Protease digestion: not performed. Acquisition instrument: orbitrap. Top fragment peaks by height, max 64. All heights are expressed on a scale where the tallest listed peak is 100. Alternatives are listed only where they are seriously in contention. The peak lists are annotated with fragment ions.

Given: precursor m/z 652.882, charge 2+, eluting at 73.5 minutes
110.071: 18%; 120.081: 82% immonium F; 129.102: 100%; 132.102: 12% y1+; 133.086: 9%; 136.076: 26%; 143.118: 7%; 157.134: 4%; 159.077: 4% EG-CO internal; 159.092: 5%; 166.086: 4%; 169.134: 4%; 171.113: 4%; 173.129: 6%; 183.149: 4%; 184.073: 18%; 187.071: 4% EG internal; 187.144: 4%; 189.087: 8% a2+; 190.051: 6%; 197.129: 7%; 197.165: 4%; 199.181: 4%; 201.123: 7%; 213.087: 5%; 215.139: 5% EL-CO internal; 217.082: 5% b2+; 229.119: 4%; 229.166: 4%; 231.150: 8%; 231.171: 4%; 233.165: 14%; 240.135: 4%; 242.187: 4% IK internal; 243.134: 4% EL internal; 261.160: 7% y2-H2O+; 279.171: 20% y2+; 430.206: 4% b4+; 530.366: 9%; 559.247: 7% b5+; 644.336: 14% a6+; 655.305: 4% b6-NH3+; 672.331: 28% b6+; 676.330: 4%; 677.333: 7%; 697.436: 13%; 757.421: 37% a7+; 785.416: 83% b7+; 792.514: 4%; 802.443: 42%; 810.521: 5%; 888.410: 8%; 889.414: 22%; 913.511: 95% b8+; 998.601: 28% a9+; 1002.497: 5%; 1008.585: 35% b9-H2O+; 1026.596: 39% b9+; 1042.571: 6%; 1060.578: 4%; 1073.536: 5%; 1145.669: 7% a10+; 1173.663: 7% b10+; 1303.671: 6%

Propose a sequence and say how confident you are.
SEGRELIKIFL (confidence 99%)

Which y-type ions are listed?
y1 and y2.

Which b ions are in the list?
b2, b4, b5, b6, b7, b8, b9 and b10.